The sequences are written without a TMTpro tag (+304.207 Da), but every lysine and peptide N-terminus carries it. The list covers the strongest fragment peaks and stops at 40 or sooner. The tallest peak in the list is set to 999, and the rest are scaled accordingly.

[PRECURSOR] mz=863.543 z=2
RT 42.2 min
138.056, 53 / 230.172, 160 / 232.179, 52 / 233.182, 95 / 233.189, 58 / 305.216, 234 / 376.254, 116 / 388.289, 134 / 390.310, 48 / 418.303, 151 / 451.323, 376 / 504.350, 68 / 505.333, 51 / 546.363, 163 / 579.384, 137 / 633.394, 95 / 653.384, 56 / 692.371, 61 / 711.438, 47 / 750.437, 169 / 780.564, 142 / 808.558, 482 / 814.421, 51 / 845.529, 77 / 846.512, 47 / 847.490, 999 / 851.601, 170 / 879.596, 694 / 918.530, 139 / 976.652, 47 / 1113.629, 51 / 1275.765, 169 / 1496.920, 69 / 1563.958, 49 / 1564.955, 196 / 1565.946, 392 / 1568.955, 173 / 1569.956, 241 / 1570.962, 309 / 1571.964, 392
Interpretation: AKAPPSDK
Probability correct: 0.99
Mods: only the fixed ones | Elemental formula: C59[13C]21H135N13[15N]6O21 | Calculated mass: 1725.0607 Da | Matched intensity: 54% | Protein match: Heat shock 70 kDa protein 4L (Hspa4l, P48722) | Position in protein: 557-564 | Species: Mus musculus | Neutral mass: 1725.071 Da
Fragment annotation: 847.49 -> y5; 879.60 -> b3; 808.56 -> b2; 451.32 -> y1; 305.22 -> intact tag; 851.60 -> a3; 750.44 -> y4; 1275.77 -> b7; 780.56 -> a2; 918.53 -> y6; 376.25 -> b1; 504.35 -> internal KA; 653.38 -> y3; 976.65 -> b4

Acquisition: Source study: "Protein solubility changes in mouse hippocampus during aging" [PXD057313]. The sample was taken from Mus musculus. Conditions of this sample: run type: fraction series; material: hippocampus; fraction: 8. The digest was prepared with trypsin. Instrument: Orbitrap Exploris 480, HCD.